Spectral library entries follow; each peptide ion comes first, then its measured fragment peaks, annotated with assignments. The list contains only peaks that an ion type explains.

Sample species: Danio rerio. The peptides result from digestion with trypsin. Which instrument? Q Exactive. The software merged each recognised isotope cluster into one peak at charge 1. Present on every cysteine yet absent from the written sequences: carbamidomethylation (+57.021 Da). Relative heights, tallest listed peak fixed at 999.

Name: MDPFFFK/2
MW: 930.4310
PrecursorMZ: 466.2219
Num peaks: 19
104.053 522 imm(M)
120.081 525 imm(F)
129.102 249 y1-H2O
130.086 96 y1-NH3
147.113 256 y1
217.133 253 PF-CO internal
219.080 338 a2
245.129 432 PF internal
247.075 210 b2
267.148 79 FF-CO internal
276.169 23 y2-H2O
294.181 286 y2
295.143 89 FF internal
360.154 69 DPF internal
392.197 304 PFF internal
441.250 288 y3
507.222 48 DPFF internal
588.318 254 y4
685.370 999 y5
Posterior probability: 99%

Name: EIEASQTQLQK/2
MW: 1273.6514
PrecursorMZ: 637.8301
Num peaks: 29
101.071 76 imm(Q)
102.055 298 a1
129.102 171 y1-H2O
130.086 173 y1-NH3
141.066 39 AS-H2O internal
147.113 268 y1
159.076 36 AS internal
173.092 35 EA-CO internal
183.077 32 EA-H2O internal
201.086 113 EA internal
215.139 999 a2
216.098 192 SQ internal
225.123 315 b2-H2O
230.112 56 QT internal
242.150 40 QL internal
243.134 252 b2
257.161 60 y2-H2O
258.144 82 y2-NH3
275.171 85 y2
354.166 229 b3-H2O
388.255 125 y3
425.203 56 b4-H2O
516.313 80 y4
617.360 244 y5
728.389 128 y6-NH3
745.415 99 y6
832.453 333 y7
903.492 290 y8
1032.529 376 y9
Posterior probability: 99%

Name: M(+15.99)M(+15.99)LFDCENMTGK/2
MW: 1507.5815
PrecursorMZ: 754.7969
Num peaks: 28
102.055 68 imm(E)
104.053 62 imm(M)
120.080 165 imm(F)
129.102 288 y1-H2O
130.086 128 y1-NH3
147.113 233 y1
159.077 52 TG internal
186.124 79 y2-H2O
204.134 364 y2
231.080 427 b2-CH4SO
276.065 68 DC internal
290.081 54 CE internal
295.078 999 b2
305.182 478 y3
344.164 508 b3-CH4SO
380.166 64 a3
404.123 65 CEN internal
408.160 294 b3
436.223 151 y4
519.152 55 DCEN internal
550.266 204 y5
679.309 100 y6
722.797 54 precursor-CH4SO^2
839.337 336 y7
954.360 666 y8
1083.414 52 y9-H2O
1101.429 958 y9
1214.518 661 y10
Posterior probability: 99%

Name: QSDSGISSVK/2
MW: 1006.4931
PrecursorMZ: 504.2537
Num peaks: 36
101.071 293 a1
129.102 473 y1-H2O
130.086 486 y1-NH3
147.113 947 y1
157.061 83 SS-H2O internal
175.071 322 SS internal
185.056 66 SD-H2O internal
187.108 60 SV internal
188.103 134 a2
198.087 172 b2-H2O
199.071 259 b2-NH3
201.123 72 IS internal
203.066 179 SD internal
216.098 122 b2
228.172 51 y2-H2O
242.077 67 DSG-H2O internal
246.182 210 y2
258.144 69 SGI internal
260.087 61 DSG internal
313.114 75 b3-H2O
314.097 176 b3-NH3
333.215 295 y3
401.129 123 b4-NH3
402.234 74 y4-H2O
420.245 999 y4
457.168 105 b5-H2O
458.153 110 b5-NH3
533.330 264 y5
590.349 874 y6
677.381 645 y7
744.314 207 b8-H2O
774.395 129 y8-H2O
792.410 557 y8
843.380 56 b9-H2O
861.427 57 y9-H2O
879.438 320 y9
Posterior probability: 99%

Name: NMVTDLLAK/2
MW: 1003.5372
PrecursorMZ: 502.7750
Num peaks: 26
104.053 206 imm(M)
129.102 174 y1-H2O
130.086 137 y1-NH3
147.113 270 y1
199.181 39 LL-CO internal
200.140 41 y2-H2O
201.123 170 y2-NH3
217.082 42 TD internal
218.096 921 a2
218.150 378 y2
227.175 45 LL internal
229.064 178 b2-NH3
229.118 42 DL internal
246.090 426 b2
298.139 85 VTD-H2O internal
316.150 200 VTD internal
330.166 271 TDL internal
331.234 254 y3
345.159 178 b3
429.235 129 VTDL internal
443.249 104 TDLL internal
444.318 197 y4
542.315 48 y5-NH3
559.343 81 y5
660.391 999 y6
759.460 907 y7
Posterior probability: 99%

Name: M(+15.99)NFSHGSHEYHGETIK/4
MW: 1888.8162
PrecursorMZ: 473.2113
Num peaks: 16
102.055 223 imm(E)
110.072 999 imm(H)
120.081 468 imm(F)
129.102 711 y1-H2O
130.086 666 y1-NH3
136.076 228 imm(Y)
147.113 798 y1
260.196 115 y2
342.688 84 y6^2
457.207 108 precursor-CH4SO^4
494.559 189 y13^3
547.309 339 y5
629.289 177 y11^2
684.364 88 y6
847.429 124 y7
1394.643 256 y12
Posterior probability: 99%